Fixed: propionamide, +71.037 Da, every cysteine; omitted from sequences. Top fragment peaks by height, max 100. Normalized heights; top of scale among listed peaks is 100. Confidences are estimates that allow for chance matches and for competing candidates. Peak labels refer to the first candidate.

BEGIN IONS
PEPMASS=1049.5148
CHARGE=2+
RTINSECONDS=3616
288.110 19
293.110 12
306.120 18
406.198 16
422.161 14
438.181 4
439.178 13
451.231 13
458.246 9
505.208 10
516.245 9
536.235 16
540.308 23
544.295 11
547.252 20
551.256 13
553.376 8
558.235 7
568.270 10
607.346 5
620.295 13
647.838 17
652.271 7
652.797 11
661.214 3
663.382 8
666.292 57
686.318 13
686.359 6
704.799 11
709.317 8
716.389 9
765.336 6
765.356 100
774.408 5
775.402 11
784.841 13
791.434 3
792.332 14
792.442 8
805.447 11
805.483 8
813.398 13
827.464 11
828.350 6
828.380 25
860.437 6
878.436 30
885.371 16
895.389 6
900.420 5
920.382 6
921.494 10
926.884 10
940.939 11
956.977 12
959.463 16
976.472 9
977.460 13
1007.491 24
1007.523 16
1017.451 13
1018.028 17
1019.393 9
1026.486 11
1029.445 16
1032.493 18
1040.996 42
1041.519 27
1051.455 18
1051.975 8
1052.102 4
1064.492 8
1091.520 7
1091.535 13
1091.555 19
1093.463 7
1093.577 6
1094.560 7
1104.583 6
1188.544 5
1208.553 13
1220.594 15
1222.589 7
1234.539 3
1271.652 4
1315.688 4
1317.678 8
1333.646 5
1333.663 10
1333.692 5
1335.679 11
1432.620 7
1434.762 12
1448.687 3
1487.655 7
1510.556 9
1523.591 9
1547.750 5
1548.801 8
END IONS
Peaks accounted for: y6 = 663.38; y7 = 791.43; y10 = 1091.56; y11 = 1220.59; y12 = 1333.66; y14 = 1547.75; b4 = 438.18; b5 = 551.26; b6 = 666.29; b7 = 765.36; b8 = 878.44; b9 = 1007.49; b10 = 1064.49; b17²⁺ = 940.94; b18²⁺ = 976.47; y7-NH3 = 774.41; y12-H2O = 1315.69; b3-H2O = 306.12; b8-H2O = 860.44; b13-H2O²⁺ = 709.32; precursor-NH3²⁺ = 1041.00
Best hit: GEHNIDVLEGNEQFINAAK
Estimated confidence: confident
Calculated mass: 2097.0127 Da; Explained intensity: 32%; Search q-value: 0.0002; Specificity: one end was not made by the enzyme

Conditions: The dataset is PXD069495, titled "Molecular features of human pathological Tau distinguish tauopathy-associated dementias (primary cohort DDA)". The sample originates from Homo sapiens. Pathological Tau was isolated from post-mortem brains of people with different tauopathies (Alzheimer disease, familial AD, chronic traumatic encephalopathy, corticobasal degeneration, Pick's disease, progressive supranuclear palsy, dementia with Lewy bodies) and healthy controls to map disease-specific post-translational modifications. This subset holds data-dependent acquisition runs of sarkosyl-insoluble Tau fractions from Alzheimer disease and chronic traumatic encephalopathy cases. Recorded for this sample: material: cerebral cortex; clinical group: Alzheimer disease; extract: sarkosyl-insoluble fraction. Enzyme used for proteolysis: trypsin. MS instrument: timsTOF Pro.